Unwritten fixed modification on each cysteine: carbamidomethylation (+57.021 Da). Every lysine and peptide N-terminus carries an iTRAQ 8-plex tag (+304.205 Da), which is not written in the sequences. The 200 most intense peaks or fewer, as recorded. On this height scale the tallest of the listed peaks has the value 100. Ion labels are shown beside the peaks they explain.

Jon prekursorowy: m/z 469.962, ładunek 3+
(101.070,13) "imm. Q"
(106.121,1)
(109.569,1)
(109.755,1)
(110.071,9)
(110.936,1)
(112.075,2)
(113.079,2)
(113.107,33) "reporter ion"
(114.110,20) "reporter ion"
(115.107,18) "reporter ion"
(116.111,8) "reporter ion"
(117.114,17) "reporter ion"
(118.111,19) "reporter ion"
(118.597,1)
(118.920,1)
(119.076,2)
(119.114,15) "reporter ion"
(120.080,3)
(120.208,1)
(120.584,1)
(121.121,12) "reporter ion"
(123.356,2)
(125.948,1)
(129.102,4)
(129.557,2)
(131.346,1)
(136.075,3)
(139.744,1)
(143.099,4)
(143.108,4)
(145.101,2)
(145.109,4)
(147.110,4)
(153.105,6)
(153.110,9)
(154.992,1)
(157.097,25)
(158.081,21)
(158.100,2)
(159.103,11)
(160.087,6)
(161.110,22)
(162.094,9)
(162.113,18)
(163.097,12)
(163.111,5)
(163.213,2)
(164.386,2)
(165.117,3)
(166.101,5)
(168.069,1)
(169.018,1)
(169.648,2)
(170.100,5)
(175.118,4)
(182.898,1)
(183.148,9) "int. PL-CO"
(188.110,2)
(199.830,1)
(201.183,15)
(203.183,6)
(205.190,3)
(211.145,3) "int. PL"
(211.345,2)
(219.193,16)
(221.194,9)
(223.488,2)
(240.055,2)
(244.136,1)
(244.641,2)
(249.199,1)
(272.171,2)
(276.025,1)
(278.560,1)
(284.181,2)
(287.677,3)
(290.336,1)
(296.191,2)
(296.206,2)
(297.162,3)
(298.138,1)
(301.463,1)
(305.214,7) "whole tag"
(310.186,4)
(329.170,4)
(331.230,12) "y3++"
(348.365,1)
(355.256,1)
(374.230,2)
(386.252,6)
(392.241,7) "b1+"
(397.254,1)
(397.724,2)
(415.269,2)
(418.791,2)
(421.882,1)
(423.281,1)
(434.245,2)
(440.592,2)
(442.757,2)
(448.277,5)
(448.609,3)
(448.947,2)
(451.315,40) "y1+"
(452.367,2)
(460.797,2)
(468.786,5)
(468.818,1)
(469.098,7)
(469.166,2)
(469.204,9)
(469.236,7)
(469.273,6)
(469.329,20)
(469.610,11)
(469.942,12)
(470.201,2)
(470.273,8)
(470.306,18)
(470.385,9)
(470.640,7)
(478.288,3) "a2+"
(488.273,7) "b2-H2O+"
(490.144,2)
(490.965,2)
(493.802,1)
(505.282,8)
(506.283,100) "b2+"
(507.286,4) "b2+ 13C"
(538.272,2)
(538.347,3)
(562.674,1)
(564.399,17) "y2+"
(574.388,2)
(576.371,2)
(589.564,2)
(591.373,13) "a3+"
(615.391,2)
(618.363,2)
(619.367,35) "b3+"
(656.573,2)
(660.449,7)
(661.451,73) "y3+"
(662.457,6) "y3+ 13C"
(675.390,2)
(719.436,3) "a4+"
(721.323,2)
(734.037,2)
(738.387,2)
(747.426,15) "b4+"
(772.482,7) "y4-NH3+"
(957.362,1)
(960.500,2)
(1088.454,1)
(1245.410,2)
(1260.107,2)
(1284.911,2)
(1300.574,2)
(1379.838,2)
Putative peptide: SNIQPLK, almost certain, 99%
Monoisotopic mass: 1406.8707 Da; Share of listed intensity explained: 48%; Backbone bonds with an ion: 6 of 6; Observed mass: 1406.864 Da; Order not shown by the fragments: none

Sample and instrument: The analysed material came from Phaeodactylum tricornutum. Recorded for this sample: material: cells; fraction: fraction 4. Spectrometer: LTQ Orbitrap Velos.